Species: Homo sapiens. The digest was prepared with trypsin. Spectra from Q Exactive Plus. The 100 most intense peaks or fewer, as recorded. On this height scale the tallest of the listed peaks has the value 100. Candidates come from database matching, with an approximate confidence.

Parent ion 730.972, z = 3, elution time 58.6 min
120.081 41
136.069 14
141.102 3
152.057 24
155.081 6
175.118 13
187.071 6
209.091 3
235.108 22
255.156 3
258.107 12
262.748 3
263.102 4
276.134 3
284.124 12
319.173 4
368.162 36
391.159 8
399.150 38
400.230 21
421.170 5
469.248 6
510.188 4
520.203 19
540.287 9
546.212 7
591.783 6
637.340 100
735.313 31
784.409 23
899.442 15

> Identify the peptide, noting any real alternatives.
DFQEYVEPGEDFPAS(ph)PQR
Match confidence: 0.99
Other contenders: none

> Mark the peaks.
120.08 (imm(F)), 155.08 (internal-PG), 175.12 (y1+), 187.07 (internal-GE), 235.11 (a2+), 258.11 (internal-QE), 263.10 (b2+), 276.13 (internal-FQ), 284.12 (internal-EPG), 319.17 (y6-H3PO4++), 368.16 (y6++), 391.16 (b3+), 399.15 (internal-PGED), 400.23 (y3+), 421.17 (internal-QEY), 469.25 (y4-H3PO4+), 520.20 (b4+), 540.29 (y5-H3PO4+), 591.78 (y11-H3PO4++), 637.34 (y6-H3PO4+), 735.31 (y6+), 784.41 (y7-H3PO4+), 899.44 (y8-H3PO4+)